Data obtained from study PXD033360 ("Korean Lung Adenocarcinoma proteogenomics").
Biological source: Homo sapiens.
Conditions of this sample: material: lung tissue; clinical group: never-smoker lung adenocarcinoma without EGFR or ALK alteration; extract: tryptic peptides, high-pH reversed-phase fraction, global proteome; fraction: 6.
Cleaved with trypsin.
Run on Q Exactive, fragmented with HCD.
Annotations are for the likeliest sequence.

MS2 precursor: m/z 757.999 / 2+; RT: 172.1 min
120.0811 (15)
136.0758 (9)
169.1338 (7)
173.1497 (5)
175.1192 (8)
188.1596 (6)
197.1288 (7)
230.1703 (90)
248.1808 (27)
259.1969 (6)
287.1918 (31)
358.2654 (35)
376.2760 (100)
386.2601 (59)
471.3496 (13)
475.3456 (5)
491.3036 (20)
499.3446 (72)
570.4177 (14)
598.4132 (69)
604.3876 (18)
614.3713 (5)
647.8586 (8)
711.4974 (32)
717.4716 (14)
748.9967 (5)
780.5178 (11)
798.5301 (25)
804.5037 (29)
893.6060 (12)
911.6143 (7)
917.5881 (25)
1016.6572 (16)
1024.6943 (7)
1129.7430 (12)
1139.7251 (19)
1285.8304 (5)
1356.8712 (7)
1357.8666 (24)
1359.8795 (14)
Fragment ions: y1 +K(tmt) at 376.2760, y2 +D at 491.3036, y3 +L at 604.3876, y4 +L at 717.4716, y5 +S at 804.5037, y6 +L at 917.5881, y7 +V at 1016.6572, y8 +L at 1129.7430, b1 +(tmt)-G at 287.1918, b2 +V at 386.2601, b3 +L at 499.3446, b4 +V at 598.4132, b5 +L at 711.4974, b6 +S at 798.5301, b7 +L at 911.6143, b8 +L at 1024.6943, b9 +D at 1139.7251, b6-H2O at 780.5178, b7-H2O at 893.6060, a1 at 259.1969, a2 at 358.2654, a3 at 471.3496, a4 at 570.4177, p-H2O²⁺ at 748.9967, tag ion at 230.1703
First choice: (tmt)-GVLVLSLLDK(tmt) (0.99)
Formula: C65[13C]8H129N13[15N]2O18
Monoisotopic mass: 1513.9849 Da
Bonds covered: 9 of 9
Protein match: Caveolae-associated protein 1 (CAVIN1, Q6NZI2)
Position in protein: 51-60
Taxon: Homo sapiens
Termini: one end was not made by the enzyme
Order not shown by the fragments: none